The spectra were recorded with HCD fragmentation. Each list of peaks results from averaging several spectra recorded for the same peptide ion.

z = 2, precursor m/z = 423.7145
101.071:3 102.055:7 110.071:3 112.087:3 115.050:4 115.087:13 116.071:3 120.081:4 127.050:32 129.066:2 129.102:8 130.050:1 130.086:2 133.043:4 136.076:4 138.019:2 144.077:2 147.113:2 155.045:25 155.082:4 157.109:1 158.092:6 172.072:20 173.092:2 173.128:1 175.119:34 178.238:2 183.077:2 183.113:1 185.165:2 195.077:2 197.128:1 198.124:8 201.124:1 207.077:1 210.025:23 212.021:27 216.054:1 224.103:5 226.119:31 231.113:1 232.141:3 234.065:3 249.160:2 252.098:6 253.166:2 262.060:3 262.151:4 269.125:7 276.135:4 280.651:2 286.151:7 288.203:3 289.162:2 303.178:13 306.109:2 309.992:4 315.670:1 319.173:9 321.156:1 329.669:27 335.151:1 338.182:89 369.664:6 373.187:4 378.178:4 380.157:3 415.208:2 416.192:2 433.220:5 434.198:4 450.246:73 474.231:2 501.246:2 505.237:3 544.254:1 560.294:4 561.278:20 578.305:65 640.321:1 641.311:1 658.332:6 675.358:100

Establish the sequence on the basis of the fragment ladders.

Since the precursor at m/z 423.7145 has charge 2+, its neutral mass is 845.414 Da.

y series, reading in from the C-terminus, initial value water plus a proton (19.018):
y1 175.119: +156.101 = R
y2 303.178: +128.059 = Q
y3 450.246: +147.068 = F
y4 578.305: +128.059 = Q
y5 675.358: +97.053 = P
How far from the last y ion to MH+? 171.06 = a gap consistent with G + N

b series, N-terminal residue first, counted from a proton (1.007):
b2 172.072: +171.065 = a gap consistent with G + N
b3 269.125: +97.053 = P
b5 544.254: +275.129 = a gap consistent with F + Q, or K + M(+15.99)
Between the last b ion and the whole peptide (MH+ - H2O): 284.16 = a gap consistent with Q + R

Reading, N- to C-terminus: <171.065>PQFQR (unresolved stretches are given as masses).

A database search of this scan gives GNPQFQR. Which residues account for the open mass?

171.065 = GN (calculated 171.064)
The whole peptide comes to 845.414 Da, against 845.414 measured.

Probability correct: 99%
Labelled peaks: 675.36 = y5; 338.18 = y5²⁺; 450.25 = y3; 578.31 = y4; 175.12 = y1; 226.12 = int. PQ; 329.67 = y5-NH3²⁺; 155.05 = b2-NH3; 561.28 = y4-NH3; 172.07 = b2; 303.18 = y2; 198.12 = int. PQ-CO; 286.15 = y2-NH3; 269.13 = b3; 158.09 = y1-NH3; 252.10 = b3-NH3; 658.33 = y5-NH3; 433.22 = y3-NH3; 373.19 = int. PQF; 560.29 = y4-H2O; 276.14 = int. QF; 120.08 = Imm-F; 112.09 = Imm-R-NH3; 380.16 = b4-NH3; 101.07 = Imm-Q; 144.08 = a2; 501.25 = int. PQFQ; 544.25 = b5; 157.11 = y1-H2O